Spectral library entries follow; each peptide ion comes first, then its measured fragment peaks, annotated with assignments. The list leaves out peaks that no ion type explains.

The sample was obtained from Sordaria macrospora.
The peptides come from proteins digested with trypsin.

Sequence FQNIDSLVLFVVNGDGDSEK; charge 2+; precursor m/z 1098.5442
200.140, 8 [int NI-CO]
228.134, 9 [int NI]
243.109, 7 [int QN]
259.108, 6 [b(2)-NH3]
276.133, 58 [b(2)]
363.188, 15 [y(3)]
390.177, 48 [b(3)]
475.269, 7 [a(4)]
503.264, 13 [b(4)]
535.234, 56 [y(5)]
618.279, 7 [b(5)]
650.256, 7 [y(6)]
688.302, 9 [b(6)-NH3]
707.279, 43 [y(7)]
804.299, 9 [y(8)-NH3]
821.326, 77 [y(8)]
900.436, 8 [b(8)-NH3]
917.469, 9 [b(8)]
920.393, 72 [y(9)]
1019.456, 80 [y(10)]
1166.530, 100 [y(11)]
1279.622, 56 [y(12)]
1378.687, 58 [y(13)]
1491.757, 14 [y(14)]
1920.937, 9 [b(18)]
Certainty: very high

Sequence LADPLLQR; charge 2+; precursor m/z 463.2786
70.065, 7 [imm. P]
86.097, 76 [imm. L/I]
157.133, 41 [a(2)]
175.119, 7 [y(1)]
183.149, 5 [int PL-CO]
185.093, 3 [int DP-CO]
185.129, 31 [b(2)]
211.145, 4 [int PL]
213.087, 2 [int DP]
300.155, 12 [b(3)]
303.178, 6 [y(2)]
313.703, 20 [y(5)++]
324.230, 1 [int PLL]
326.172, 4 [int DPL]
371.218, 1 [y(6)++]
416.262, 17 [y(3)]
529.346, 14 [y(4)]
609.374, 3 [y(5)-NH3]
626.397, 100 [y(5)]
741.427, 22 [y(6)]
812.470, 9 [y(7)]
Certainty: very high

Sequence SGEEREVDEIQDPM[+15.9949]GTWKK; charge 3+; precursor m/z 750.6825
244.093, 8 [int QD]
400.226, 4 [y(7)-CH4SO++]
432.224, 21 [y(7)++]
461.284, 4 [y(3)]
619.355, 9 [y(5)]
766.389, 5 [y(6)]
787.361, 10 [b(7)]
799.443, 28 [y(7)-CH4SO]
863.443, 56 [y(7)]
902.383, 30 [b(8)]
914.477, 15 [y(8)-CH4SO]
978.472, 21 [y(8)]
1031.427, 100 [b(9)]
1042.532, 9 [y(9)-CH4SO]
1089.499, 12 [y(9)-NH3]
1106.520, 12 [y(9)]
1116.517, 8 [a(10)]
1144.509, 37 [b(10)]
1272.563, 9 [b(11)]
1387.595, 45 [b(12)]
Certainty: very high

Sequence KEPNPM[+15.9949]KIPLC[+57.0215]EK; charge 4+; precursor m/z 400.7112
129.102, 66 [y(1)-H2O]
130.086, 12 [y(1)-NH3]
147.113, 13 [y(1)]
240.134, 38 [b(2)-H2O]
245.095, 15 [int PM[+15.9949]]
258.145, 23 [b(2)]
262.085, 11 [int C[+57.0215]E-CO]
290.080, 11 [int C[+57.0215]E]
323.665, 16 [y(5)++]
355.197, 8 [b(3)]
371.175, 11 [int PLC[+57.0215]]
373.190, 15 [int PM[+15.9949]K]
377.867, 17 [y(9)+++]
419.158, 8 [y(3)-NH3]
436.186, 80 [y(3)]
452.215, 17 [b(4)-NH3]
469.239, 29 [b(4)]
477.755, 7 [b(8)++]
486.273, 11 [int PM[+15.9949]KI]
549.271, 31 [y(4)]
646.322, 100 [y(5)]
759.407, 20 [y(6)]
841.420, 6 [b(7)]
1067.589, 21 [y(9)-CH4SO]
1131.590, 16 [y(9)]
Certainty: very high

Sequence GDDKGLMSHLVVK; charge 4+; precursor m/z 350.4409
104.053, 37 [imm. M]
110.071, 37 [imm. H]
129.102, 100 [y(1)-H2O]
130.086, 45 [y(1)-NH3]
143.118, 20 [int GL-CO]
145.061, 16 [a(2)]
147.113, 50 [y(1)]
171.113, 8 [int GL]
173.056, 16 [b(2)]
213.159, 8 [int LV]
225.098, 14 [int SH]
246.181, 24 [y(2)]
251.148, 7 [int HL]
298.200, 8 [y(5)++]
338.182, 18 [int SHL]
341.717, 9 [y(6)++]
345.249, 14 [y(3)]
407.236, 11 [y(7)++]
437.249, 12 [int SHLV]
455.189, 9 [b(5)-H2O]
458.333, 29 [y(4)]
469.222, 9 [int LMSH]
473.198, 8 [b(5)]
492.290, 9 [y(9)++]
595.396, 12 [y(5)]
682.425, 41 [y(6)]
813.462, 19 [y(7)]
Certainty: very high